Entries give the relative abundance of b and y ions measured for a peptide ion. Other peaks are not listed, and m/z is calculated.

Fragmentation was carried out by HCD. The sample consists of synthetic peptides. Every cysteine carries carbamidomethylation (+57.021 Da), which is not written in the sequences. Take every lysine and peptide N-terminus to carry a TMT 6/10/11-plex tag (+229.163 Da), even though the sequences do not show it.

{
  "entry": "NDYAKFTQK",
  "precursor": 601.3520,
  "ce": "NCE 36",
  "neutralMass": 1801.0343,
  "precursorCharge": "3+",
  "masses": [344.213, 376.276, 459.240, 504.334, 525.803, 555.358, 590.876, 599.337, 605.382, 622.303, 649.861, 672.408, 693.341, 713.890, 729.922, 752.450, 1050.598, 1197.667],
  "heights": [21, 51, 100, 25, 30, 14, 24, 19, 31, 17, 18, 92, 17, 17, 20, 36, 4, 3],
  "ann": ["b1", "y1", "b2", "y2", "b5++", "y5++", "y6++", "b6++", "y3", "b3", "b7++", "y7++", "b4", "b8++", "y8++", "y4", "b5", "b6"]
}

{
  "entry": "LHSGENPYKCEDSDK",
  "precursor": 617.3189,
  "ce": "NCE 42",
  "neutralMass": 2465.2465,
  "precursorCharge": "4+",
  "masses": [240.660, 284.176, 312.687, 343.254, 376.276, 377.208, 434.230, 480.313, 482.756, 491.303, 533.941, 567.345, 578.335, 624.367, 670.350, 693.362, 751.882, 753.409, 800.408, 857.430, 867.452, 982.435],
  "heights": [62, 42, 42, 95, 100, 46, 58, 81, 8, 27, 9, 24, 67, 22, 59, 38, 34, 34, 54, 5, 36, 20],
  "ann": ["b2++", "b3++", "b4++", "b1", "y1", "b5++", "b6++", "b2", "b7++", "y2", "y9+++", "b3", "y3", "b4", "y7++", "y4", "y8++", "b5", "y9++", "y10++", "b6", "y6"]
}

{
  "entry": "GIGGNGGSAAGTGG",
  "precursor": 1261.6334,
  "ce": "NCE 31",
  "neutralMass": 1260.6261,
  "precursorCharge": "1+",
  "masses": [287.192, 400.276, 457.297, 514.319, 628.362, 685.383, 742.405, 829.437, 862.365, 900.474, 971.511, 1028.532, 1129.580, 1186.601],
  "heights": [28, 55, 25, 28, 59, 44, 52, 74, 11, 100, 90, 46, 45, 18],
  "ann": ["b1", "b2", "b3", "b4", "b5", "b6", "b7", "b8", "y12", "b9", "b10", "b11", "b12", "b13"]
}

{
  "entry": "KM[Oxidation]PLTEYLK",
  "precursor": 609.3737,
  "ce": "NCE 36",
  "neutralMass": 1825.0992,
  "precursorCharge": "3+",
  "masses": [245.184, 294.218, 367.735, 376.276, 416.262, 472.804, 489.360, 498.302, 523.328, 587.428, 652.423, 669.381, 725.923, 734.464, 781.466, 882.513, 944.600, 995.597, 1092.650, 1174.691, 1239.686, 1337.754, 1450.838],
  "heights": [1, 37, 31, 96, 6, 31, 81, 2, 17, 23, 92, 15, 12, 7, 73, 100, 2, 12, 63, 5, 4, 2, 18],
  "ann": ["y2++", "b1++", "b2++", "y1", "b3++", "b4++", "y2", "y6++", "b5++", "b1", "y3", "b7++", "b8++", "b2", "y4", "y5", "b4", "y6", "y7", "b6", "y8", "b7", "b8"]
}

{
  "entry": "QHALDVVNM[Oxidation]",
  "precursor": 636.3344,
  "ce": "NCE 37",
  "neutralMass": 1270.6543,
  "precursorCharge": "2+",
  "masses": [166.053, 280.096, 340.208, 358.229, 397.722, 447.256, 495.288, 566.325, 679.409, 794.436, 893.504, 992.573],
  "heights": [10, 14, 6, 10, 100, 8, 17, 18, 7, 48, 13, 3],
  "ann": ["y1", "y2", "b4++", "b1", "b5++", "b6++", "b2", "b3", "b4", "b5", "b6", "b7"]
}

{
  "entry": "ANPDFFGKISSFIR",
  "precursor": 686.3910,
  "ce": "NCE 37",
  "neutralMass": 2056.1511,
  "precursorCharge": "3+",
  "masses": [175.119, 288.203, 301.207, 415.250, 435.271, 512.303, 522.303, 540.342, 568.853, 609.336, 627.330, 642.387, 668.377, 715.922, 722.420, 724.919, 768.435, 773.435, 774.398, 811.951, 821.961, 878.983, 885.485, 921.467, 942.027, 978.488, 1079.677, 1136.699, 1283.767, 1430.836, 1545.863, 1642.915],
  "heights": [77, 5, 45, 65, 4, 4, 5, 5, 12, 16, 85, 12, 30, 100, 11, 13, 11, 5, 17, 21, 46, 20, 21, 6, 22, 2, 1, 7, 4, 2, 1, 2],
  "ann": ["y1", "y2", "b1", "b2", "y3", "b3", "y4", "y7++", "y8++", "y5", "b4", "y9++", "b8++", "y10++", "y6", "b9++", "b10++", "y11++", "b5", "b11++", "y12++", "y13++", "b12++", "b6", "b13++", "b7", "y7", "y8", "y9", "y10", "y11", "y12"]
}

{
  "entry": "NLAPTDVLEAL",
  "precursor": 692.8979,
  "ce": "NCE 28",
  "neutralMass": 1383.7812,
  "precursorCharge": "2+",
  "masses": [132.102, 203.139, 332.182, 445.266, 528.334, 726.435, 841.462, 857.461, 940.530, 1053.614, 1182.657],
  "heights": [11, 17, 7, 3, 73, 7, 76, 4, 100, 26, 11],
  "ann": ["y1", "y2", "y3", "y4", "b3", "b5", "b6", "y8", "b7", "b8", "b9"]
}